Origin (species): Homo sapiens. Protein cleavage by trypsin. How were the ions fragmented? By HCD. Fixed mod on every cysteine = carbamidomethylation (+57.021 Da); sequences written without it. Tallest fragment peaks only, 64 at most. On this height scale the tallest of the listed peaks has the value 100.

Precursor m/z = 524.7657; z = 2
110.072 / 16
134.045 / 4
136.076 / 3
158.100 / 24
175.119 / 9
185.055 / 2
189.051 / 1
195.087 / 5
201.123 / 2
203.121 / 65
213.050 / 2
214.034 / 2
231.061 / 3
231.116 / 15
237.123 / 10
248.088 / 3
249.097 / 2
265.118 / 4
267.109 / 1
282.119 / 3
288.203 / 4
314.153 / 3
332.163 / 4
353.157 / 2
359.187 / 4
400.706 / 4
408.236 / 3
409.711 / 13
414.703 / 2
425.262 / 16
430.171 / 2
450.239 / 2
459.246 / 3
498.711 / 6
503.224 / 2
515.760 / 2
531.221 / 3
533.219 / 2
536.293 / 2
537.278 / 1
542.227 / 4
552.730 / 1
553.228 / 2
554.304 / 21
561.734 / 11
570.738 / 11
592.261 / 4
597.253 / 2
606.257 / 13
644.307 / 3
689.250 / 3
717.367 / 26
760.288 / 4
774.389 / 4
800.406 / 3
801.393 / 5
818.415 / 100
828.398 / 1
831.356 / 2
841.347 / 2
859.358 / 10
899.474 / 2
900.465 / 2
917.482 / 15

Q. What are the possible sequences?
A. MVTYEHLR
How sure: 99%

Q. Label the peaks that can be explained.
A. 818.415: y6; 203.121: a2; 717.367: y5; 554.304: y4; 110.072: H immonium; 425.262: y3; 231.116: b2; 917.482: y7; 409.711: y6++; 606.257: b5-H2O; 237.123: internal TY-CO; 175.119: y1; 801.393: y6-NH3; 359.187: y5++; 332.163: b3; 400.706: y6-H2O++; 288.203: y2; 265.118: internal TY; 136.076: Y immonium; 531.221: internal TYEH; 459.246: y7++; 314.153: b3-H2O; 408.236: y3-NH3; 800.406: y6-H2O; 201.123: internal VT; 899.474: y7-H2O; 430.171: internal YEH; 536.293: y4-H2O; 900.465: y7-NH3; 515.760: p-H2O++; 450.239: y7-H2O++; 249.097: internal EH-H2O; 537.278: y4-NH3; 267.109: internal EH